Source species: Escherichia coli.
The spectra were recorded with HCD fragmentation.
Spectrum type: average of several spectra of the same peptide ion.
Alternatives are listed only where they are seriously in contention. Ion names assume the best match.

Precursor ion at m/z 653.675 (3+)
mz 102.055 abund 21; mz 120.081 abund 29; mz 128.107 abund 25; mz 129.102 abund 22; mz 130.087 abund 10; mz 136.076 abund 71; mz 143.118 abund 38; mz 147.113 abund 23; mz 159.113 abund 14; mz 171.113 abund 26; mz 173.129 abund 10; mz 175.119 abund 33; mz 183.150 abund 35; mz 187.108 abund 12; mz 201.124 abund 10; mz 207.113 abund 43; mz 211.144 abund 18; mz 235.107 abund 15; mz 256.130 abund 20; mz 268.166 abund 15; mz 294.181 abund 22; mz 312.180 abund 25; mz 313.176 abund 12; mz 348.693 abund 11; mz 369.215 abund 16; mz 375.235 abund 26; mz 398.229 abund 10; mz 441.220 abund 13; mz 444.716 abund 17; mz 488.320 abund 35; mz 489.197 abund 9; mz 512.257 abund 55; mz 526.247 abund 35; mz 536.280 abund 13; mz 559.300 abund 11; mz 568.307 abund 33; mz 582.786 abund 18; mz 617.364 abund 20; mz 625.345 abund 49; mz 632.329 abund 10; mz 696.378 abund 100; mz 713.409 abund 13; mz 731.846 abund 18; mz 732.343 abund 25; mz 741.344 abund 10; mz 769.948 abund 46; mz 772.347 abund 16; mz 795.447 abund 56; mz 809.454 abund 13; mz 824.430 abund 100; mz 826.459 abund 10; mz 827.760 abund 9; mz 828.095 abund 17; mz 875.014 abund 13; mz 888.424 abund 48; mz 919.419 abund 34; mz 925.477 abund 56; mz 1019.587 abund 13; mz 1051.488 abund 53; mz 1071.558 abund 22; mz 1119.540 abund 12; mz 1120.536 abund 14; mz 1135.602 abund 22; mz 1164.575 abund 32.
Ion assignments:
824.430: b14^2
696.378: y6
136.076: Imm-Y
795.447: y7
512.257: y4
1051.488: b8
625.345: y5
888.424: b7
143.118: internal-VA-CO
526.247: b8^2
175.119: y1
1164.575: b9
171.113: internal-VA
312.180: y2
102.055: Imm-E
582.786: b9^2
444.716: b7^2
441.220: y3
313.176: y5^2
348.693: y6^2
398.229: y7^2
632.329: b10^2
Top hit: M[Oxidation]NIRDLEYLVALAEHR
Certainty: 99%
Not ruled out: none in contention
Modified residues: oxidation on M1
Chemical formula: C85H139N25O26S
Matched intensity: 49%
Backbone bonds with an ion: 9 of 15
Protein: DNA-binding transcriptional dual regulator OxyR (oxyR, P0ACQ4)
Location: 1-16
Order taken from the database: M1-E7